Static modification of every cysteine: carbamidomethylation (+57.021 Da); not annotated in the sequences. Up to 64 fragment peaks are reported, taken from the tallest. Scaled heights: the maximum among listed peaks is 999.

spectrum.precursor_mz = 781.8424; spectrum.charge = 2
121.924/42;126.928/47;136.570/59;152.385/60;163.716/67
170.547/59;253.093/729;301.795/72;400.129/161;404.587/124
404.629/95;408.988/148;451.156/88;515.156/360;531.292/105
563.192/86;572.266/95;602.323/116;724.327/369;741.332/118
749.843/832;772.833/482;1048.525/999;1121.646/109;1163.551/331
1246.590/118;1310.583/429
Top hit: DHM[+15.9949]DPYWALENR [99%]
Elemental formula: C68H95N19O22S | Calculated mass: 1561.6620 Da | Protein match: Bestrophin-1 (BEST1, O76090) | Species: Homo sapiens | Measured neutral mass: 1561.670 Da
Peak assignments:
121.924/42 none;126.928/47 none;136.570/59 none;152.385/60 none;163.716/67 none
170.547/59 none;253.093/729 b2;301.795/72 none;400.129/161 b3;404.587/124 none
404.629/95 none;408.988/148 none;451.156/88 b4-64;515.156/360 b4;531.292/105 y4
563.192/86 none;572.266/95 none;602.323/116 y5;724.327/369 y11^2;741.332/118 none
749.843/832 precursor-64^2;772.833/482 precursor-18^2;1048.525/999 y8;1121.646/109 none;1163.551/331 y9
1246.590/118 y10-64;1310.583/429 y10

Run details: Source organism: Homo sapiens. The proteins were cleaved with trypsin. Fragmentation: HCD.